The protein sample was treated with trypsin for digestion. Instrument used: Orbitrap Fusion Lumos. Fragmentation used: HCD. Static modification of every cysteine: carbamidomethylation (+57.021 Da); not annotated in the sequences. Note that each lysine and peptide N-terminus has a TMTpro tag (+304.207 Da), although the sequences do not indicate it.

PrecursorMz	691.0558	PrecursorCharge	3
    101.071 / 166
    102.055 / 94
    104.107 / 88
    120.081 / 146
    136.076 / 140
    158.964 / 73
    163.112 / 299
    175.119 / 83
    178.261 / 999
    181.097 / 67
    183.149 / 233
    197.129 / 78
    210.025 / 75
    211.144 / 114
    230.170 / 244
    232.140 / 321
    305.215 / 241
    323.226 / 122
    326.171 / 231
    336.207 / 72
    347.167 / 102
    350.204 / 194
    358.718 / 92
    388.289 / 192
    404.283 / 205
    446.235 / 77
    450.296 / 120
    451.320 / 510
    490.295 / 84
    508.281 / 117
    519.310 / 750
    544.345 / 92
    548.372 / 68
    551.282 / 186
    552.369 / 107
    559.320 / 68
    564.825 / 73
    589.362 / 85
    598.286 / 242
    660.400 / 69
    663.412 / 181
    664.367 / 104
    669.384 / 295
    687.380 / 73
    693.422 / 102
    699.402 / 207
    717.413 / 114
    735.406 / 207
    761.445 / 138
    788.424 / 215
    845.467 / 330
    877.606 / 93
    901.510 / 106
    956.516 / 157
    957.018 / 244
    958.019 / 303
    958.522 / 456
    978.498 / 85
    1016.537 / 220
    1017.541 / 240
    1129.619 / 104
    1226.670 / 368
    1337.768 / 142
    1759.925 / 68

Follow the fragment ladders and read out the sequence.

Taking the precursor at m/z 691.0558 with its charge of 3+, we get a neutral mass of 2070.146 Da.

The y series goes from the C-terminus, and its starting value is water plus a proton (19.018):
y1 175.119: +156.101 = R
y2 232.140: +57.021 = G
y3 347.167: +115.027 = a mass that would fit D
y4 446.235: +99.068 = V
y5 559.320: +113.085 = L/I
y6 687.380: +128.060 = Q
y7 788.424: +101.044 = T
y8 901.510: +113.086 = L/I
y9 1016.537: +115.027 = D
y10 1129.619: +113.082 = L/I
y11 1226.670: +97.051 = P
From the last y ion to the intact peptide (MH+): 844.48 = residues not identified by this step

The b series goes from the N-terminus, and its starting value is a proton (1.007):
b1 404.283: +403.276 = V with the terminal +304.21
b2 519.310: +115.027 = D
b4 717.413: +198.103 = tentatively P + T, order unknown
b5 845.467: +128.054 = Q

Putting the steps together: VD[198.103]QPLDLTQLV[115.027]GR. This is not a full sequence. L is written for L/I.

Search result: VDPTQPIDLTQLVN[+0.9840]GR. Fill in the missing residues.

- PT: calculated 198.100, observed 198.103
- N[+0.9840]: calculated 115.027, observed 115.027
Whole peptide: calculated 2070.128 Da, measured 2070.146.

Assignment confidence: fairly high, 90%
Ions assigned: 175.119 [y1] | 232.140 [y2] | 347.167 [y3] | 446.235 [y4] | 559.320 [y5] | 687.380 [y6] | 788.424 [y7] | 901.510 [y8] | 1016.537 [y9] | 1129.619 [y10] | 1226.670 [y11] | 404.283 [b1] | 519.310 [b2] | 717.413 [b4] | 845.467 [b5] | 699.402 [b4-H2O] | 326.171 [internal-PID] | 101.071 [imm Q] | 305.215 [tag ion] | 1017.541 [y9 13C]